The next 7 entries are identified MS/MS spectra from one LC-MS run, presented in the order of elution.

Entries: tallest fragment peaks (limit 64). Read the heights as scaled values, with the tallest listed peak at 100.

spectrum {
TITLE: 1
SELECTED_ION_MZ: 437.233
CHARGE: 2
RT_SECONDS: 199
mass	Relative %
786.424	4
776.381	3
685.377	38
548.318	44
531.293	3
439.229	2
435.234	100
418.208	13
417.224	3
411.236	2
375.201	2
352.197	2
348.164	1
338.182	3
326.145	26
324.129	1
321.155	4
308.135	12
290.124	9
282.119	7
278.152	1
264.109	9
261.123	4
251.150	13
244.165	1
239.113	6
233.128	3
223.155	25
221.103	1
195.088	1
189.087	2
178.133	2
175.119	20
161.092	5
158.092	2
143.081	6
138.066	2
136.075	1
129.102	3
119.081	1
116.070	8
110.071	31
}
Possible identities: {"STHIPYR": "99%"}
Modified residues: none | Chemical formula: C39H60N12O11
Ion assignments:
110.071 → immonium H
136.075 → immonium Y
158.092 → y1-NH3
161.092 → a2
175.119 → y1
189.087 → b2
221.103 → internal TH-H2O
223.155 → internal HI-CO
233.128 → internal PY-CO
239.113 → internal TH
251.150 → internal HI
261.123 → internal PY
308.135 → b3-H2O
321.155 → y2-NH3
326.145 → b3
338.182 → y2
352.197 → internal THI
411.236 → a4
417.224 → y3-H2O
418.208 → y3-NH3
435.234 → y3
439.229 → b4
531.293 → y4-NH3
548.318 → y4
685.377 → y5
786.424 → y6

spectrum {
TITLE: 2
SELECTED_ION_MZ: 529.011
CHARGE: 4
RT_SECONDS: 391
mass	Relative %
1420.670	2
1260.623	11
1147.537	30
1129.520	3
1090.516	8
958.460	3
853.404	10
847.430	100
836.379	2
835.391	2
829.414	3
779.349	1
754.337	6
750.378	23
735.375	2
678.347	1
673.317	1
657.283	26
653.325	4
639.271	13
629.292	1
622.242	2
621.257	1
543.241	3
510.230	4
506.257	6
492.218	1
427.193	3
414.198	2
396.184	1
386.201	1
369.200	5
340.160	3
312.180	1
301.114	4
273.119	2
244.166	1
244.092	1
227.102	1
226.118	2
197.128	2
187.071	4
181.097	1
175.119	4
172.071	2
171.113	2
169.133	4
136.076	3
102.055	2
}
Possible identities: {"NPQSTEPVLGGGEPPFHGHR": "98%"}
Modified residues: none | Chemical formula: C92H137N29O29
Ion assignments:
102.055 → immonium E
169.133 → internal PV-CO
171.113 → internal LG
172.071 → internal GGG
175.119 → y1
187.071 → internal GE
197.128 → internal PV
226.118 → internal PQ
227.102 → internal EP
244.092 → internal GGE
301.114 → internal GGGE
312.180 → y2
340.160 → b3
369.200 → y3
414.198 → internal PQST
427.193 → b4
506.257 → y4
510.230 → b5-H2O
543.241 → internal PQSTE
629.292 → a6
639.271 → b6-H2O
653.325 → y5
657.283 → b6
673.317 → internal PPFHGH
750.378 → y6
754.337 → b7
835.391 → b8-H2O
836.379 → b8-NH3
847.430 → y7
853.404 → b8
958.460 → y8-H2O
1090.516 → y10
1129.520 → y11-H2O
1147.537 → y11
1260.623 → y12

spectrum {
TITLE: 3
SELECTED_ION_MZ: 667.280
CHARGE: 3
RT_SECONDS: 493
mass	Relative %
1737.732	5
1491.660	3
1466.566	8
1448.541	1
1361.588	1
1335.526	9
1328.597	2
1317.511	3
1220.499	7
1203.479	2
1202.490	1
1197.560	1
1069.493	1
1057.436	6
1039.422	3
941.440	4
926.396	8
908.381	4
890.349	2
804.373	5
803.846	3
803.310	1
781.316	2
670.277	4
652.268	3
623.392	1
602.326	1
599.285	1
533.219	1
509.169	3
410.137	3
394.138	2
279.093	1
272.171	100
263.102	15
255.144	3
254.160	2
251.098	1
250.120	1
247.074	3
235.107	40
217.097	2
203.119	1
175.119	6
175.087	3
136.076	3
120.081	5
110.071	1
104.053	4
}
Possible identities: {"DFMDYMGAQHSDSKDPR": "99%"}
Modified residues: none | Chemical formula: C83H122N24O30S2
Ion assignments:
104.053 → immonium M
110.071 → immonium H
120.081 → immonium F
136.076 → immonium Y
175.119 → y1
235.107 → a2
247.074 → internal MD
254.160 → y2-H2O
255.144 → y2-NH3
263.102 → b2
272.171 → y2
394.138 → b3
410.137 → internal MDY
509.169 → b4
599.285 → y11²⁺
602.326 → y5
803.846 → y14²⁺
804.373 → y7
941.440 → y8
1069.493 → y9
1197.560 → y11
1328.597 → y12
1491.660 → y13
1737.732 → y15

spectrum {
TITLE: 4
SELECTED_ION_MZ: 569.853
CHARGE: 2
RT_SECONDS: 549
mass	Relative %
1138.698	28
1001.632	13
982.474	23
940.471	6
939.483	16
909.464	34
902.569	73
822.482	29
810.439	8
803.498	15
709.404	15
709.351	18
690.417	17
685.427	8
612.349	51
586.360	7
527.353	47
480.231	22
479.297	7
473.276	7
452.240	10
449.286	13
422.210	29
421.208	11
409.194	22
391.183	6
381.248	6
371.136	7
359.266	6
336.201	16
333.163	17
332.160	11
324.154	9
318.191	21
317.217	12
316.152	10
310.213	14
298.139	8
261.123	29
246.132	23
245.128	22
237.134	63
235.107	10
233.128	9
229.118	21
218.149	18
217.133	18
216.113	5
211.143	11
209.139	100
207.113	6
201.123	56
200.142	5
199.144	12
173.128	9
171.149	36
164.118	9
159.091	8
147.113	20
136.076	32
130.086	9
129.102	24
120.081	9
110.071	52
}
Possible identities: {"HVVLYPLVAK": "99%"}
Modified residues: none | Chemical formula: C56H91N13O12
Ion assignments:
110.071 → immonium H
129.102 → y1-H2O
130.086 → y1-NH3
136.076 → immonium Y
147.113 → y1
171.149 → internal VV-CO
199.144 → internal VV
201.123 → y2-NH3
209.139 → a2
211.143 → internal PL
218.149 → y2
233.128 → internal YP-CO
237.134 → b2
261.123 → internal YP
310.213 → internal PLV
317.217 → y3
318.191 → b3-H2O
336.201 → b3
381.248 → internal PLVA
449.286 → b4
473.276 → internal VLYP
527.353 → y5
612.349 → b5
690.417 → y6
709.404 → b6
803.498 → y7
822.482 → b7
902.569 → y8
1001.632 → y9
1138.698 → prec

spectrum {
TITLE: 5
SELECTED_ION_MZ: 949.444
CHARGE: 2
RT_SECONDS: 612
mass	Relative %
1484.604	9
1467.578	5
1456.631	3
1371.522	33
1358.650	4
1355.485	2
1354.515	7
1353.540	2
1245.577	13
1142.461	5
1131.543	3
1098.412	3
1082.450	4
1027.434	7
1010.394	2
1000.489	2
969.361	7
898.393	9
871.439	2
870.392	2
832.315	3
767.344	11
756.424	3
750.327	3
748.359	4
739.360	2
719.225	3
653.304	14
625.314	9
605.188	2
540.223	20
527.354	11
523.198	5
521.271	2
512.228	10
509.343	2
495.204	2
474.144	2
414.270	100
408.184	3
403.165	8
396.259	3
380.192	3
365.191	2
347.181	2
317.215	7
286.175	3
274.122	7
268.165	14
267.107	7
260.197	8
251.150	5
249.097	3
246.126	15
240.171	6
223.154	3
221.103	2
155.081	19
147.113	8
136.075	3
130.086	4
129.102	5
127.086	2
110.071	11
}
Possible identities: {"C[Carbamidomethyl]LEHLNMEDNDIPGIK": "99%"}
Modified residues: carbamidomethylation on C1 | Chemical formula: C79H128N22O28S2
Ion assignments:
110.071 → immonium H
127.086 → internal PG-CO
129.102 → y1-H2O
130.086 → y1-NH3
147.113 → y1
155.081 → internal PG
223.154 → internal HL-CO
246.126 → a2
249.097 → internal EH-H2O
251.150 → internal HL
260.197 → y2
267.107 → internal EH
268.165 → internal IPG
274.122 → b2
317.215 → y3
365.191 → internal HLN
380.192 → internal LEH
396.259 → y4-H2O
403.165 → b3
414.270 → y4
474.144 → internal EDND
512.228 → a4
527.354 → y5
540.223 → b4
625.314 → a5
653.304 → b5
739.360 → y13-H2O²⁺
748.359 → y13²⁺
750.327 → b6-NH3
756.424 → y7
767.344 → b6
870.392 → a7
871.439 → y8
898.393 → b7
1000.489 → y9
1010.394 → b8-NH3
1027.434 → b8
1131.543 → y10
1142.461 → b9
1245.577 → y11
1353.540 → b11-H2O
1354.515 → b11-NH3
1358.650 → y12
1371.522 → b11
1467.578 → b12-NH3
1484.604 → b12

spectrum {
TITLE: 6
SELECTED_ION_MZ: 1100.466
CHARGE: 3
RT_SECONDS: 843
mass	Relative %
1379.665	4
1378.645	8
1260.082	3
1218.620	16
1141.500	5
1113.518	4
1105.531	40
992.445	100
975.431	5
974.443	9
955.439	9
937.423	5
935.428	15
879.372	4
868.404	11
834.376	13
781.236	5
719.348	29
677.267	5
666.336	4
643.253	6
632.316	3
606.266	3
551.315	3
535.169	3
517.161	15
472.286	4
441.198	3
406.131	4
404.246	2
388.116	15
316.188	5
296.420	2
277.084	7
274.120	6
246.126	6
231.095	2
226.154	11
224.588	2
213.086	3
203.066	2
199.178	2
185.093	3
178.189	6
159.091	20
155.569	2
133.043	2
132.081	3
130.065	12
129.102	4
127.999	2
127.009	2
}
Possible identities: {"EEM[Oxidation]EMDPKPDLDSDSWC[Carbamidomethyl]LLGTDSC[Carbamidomethyl]RPSL": "90%"}
Modified residues: oxidation on M3, carbamidomethylation on C17 and carbamidomethylation on C24 | Chemical formula: C135H211N35O53S4
Ion assignments:
133.043 → immonium C(cam)
159.091 → immonium W
185.093 → internal PS
203.066 → internal DS
213.086 → internal DP
226.154 → internal PK
231.095 → a2
274.120 → internal SW
277.084 → internal EM[Oxidation]
316.188 → y3
388.116 → b3-H2O
406.131 → b3
441.198 → internal PDLD
472.286 → y4
517.161 → b4-H2O
535.169 → b4
551.315 → internal PKPDL
632.316 → y5
643.253 → internal PDLDSD
719.348 → y6
781.236 → b6
834.376 → y7
935.428 → y8
974.443 → y9-H2O
975.431 → y9-NH3
992.445 → y9
1105.531 → y10
1218.620 → y11
1260.082 → y22²⁺
1378.645 → y12

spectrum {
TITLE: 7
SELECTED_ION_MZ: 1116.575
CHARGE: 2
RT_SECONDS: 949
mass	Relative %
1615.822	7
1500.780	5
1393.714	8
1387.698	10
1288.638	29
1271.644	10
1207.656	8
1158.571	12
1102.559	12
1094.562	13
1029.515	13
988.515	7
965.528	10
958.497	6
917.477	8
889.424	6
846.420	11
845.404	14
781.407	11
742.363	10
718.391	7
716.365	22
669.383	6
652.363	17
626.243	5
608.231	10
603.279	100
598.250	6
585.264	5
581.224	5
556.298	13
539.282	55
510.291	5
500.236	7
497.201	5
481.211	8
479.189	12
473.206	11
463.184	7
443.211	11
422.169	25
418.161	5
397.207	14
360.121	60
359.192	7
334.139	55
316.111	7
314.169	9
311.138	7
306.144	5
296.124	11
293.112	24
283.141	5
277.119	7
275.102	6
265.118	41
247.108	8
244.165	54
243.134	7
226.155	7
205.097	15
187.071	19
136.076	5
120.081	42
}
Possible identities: {"TYAPALDLVWNAAQGGTAGSLR": "90%"}
Modified residues: none | Chemical formula: C99H154N28O31
Ion assignments:
136.076 → immonium Y
247.108 → b2-H2O
265.118 → b2
917.477 → y10
988.515 → y11
1102.559 → y12
1288.638 → y13
1387.698 → y14
1500.780 → y15
1615.822 → y16

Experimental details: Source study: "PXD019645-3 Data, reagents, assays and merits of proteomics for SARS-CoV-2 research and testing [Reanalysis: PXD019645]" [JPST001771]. Sample conditions: material: cells. Digested with trypsin. What were the spectra measured on? Orbitrap Fusion Lumos.